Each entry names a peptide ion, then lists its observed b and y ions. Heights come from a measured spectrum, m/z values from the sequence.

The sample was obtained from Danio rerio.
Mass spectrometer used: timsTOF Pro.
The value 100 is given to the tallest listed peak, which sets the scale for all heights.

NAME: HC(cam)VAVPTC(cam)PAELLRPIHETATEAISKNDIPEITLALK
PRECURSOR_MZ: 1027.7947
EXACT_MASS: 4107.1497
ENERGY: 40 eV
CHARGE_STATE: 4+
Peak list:
260.197	39 <y2>
298.097	100 <b2>
331.234	46 <y3>
397.165	29 <b3>
444.318	39 <y4>
468.202	48 <b4>
545.366	29 <y5>
567.271	35 <b5>
884.545	22 <y8>
976.503	61 <b17++>
997.629	34 <y9>
1354.794	23 <y12>
//

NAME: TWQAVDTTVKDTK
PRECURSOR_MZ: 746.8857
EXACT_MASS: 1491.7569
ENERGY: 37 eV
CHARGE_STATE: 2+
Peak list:
248.160	16 <y2>
288.134	25 <b2>
363.187	18 <y3>
416.193	29 <b3>
487.230	100 <b4>
491.282	22 <y4>
590.351	20 <y5>
691.398	14 <y6>
701.325	16 <b6>
792.446	15 <y7>
802.373	5 <b7>
907.473	6 <y8>
1006.542	19 <y9>
1077.579	13 <y10>
1205.637	19 <y11>
1245.611	28 <b11>
//

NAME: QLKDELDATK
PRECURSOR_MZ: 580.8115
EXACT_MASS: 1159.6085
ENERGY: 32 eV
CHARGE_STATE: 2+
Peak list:
242.150	14 <b2>
248.160	31 <y2>
319.198	60 <y3>
370.245	17 <b3>
434.225	82 <y4>
485.272	18 <b4>
547.309	43 <y5>
614.314	43 <b5>
676.351	40 <y6>
727.398	19 <b6>
791.378	58 <y7>
842.425	21 <b7>
913.463	24 <b8>
919.473	100 <y8>
1014.510	14 <b9>
1032.557	14 <y9>
//

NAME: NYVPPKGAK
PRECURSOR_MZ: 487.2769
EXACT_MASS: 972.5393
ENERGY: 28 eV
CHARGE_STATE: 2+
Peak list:
275.171	27 <y3>
278.114	34 <b2>
377.182	29 <b3>
403.266	18 <y4>
500.319	38 <y5>
597.372	100 <y6>
696.440	41 <y7>
756.404	11 <b7>
827.441	18 <b8>
859.504	5 <y8>
//

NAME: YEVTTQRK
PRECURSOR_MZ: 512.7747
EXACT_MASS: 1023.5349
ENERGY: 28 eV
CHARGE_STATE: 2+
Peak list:
293.113	43 <b2>
303.214	8 <y2>
392.182	7 <b3>
431.272	12 <y3>
493.229	4 <b4>
532.320	26 <y4>
633.368	100 <y5>
732.436	93 <y6>
861.479	39 <y7>
878.437	1 <b7>
//

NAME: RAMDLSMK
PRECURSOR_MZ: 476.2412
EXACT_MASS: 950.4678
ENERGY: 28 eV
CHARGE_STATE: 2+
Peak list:
278.153	58 <y2>
359.186	12 <b3>
365.185	37 <y3>
474.213	100 <b4>
478.269	20 <y4>
587.297	25 <b5>
593.296	34 <y5>
674.329	22 <b6>
724.337	11 <y6>
795.374	20 <y7>
805.370	16 <b7>
//

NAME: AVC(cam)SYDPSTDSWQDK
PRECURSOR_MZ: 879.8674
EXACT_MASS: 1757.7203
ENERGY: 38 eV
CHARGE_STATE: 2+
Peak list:
262.140	38 <y2>
331.143	68 <b3>
390.198	48 <y3>
418.175	55 <b4>
576.278	71 <y4>
581.239	19 <b5>
663.310	100 <y5>
696.266	48 <b6>
778.337	29 <y6>
793.319	19 <b7>
879.384	8 <y7>
880.351	8 <b8>
966.416	21 <y8>
981.398	16 <b9>
1063.469	98 <y9>
1178.496	73 <y10>
1341.559	18 <y11>
1369.536	8 <b12>
1428.591	8 <y12>
//

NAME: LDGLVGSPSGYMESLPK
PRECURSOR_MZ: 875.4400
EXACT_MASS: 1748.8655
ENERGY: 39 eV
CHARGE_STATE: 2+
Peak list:
229.118	39 <b2>
244.166	28 <y2>
286.140	90 <b3>
357.250	32 <y3>
399.224	50 <b4>
444.282	100 <y4>
498.292	82 <b5>
555.314	21 <b6>
573.324	30 <y5>
642.346	67 <b7>
704.365	17 <y6>
739.398	10 <b8>
826.430	6 <b9>
867.428	21 <y7>
924.450	5 <y8>
1011.482	18 <y9>
1108.534	41 <y10>
1195.566	26 <y11>
1252.588	7 <y12>
1351.656	15 <y13>
//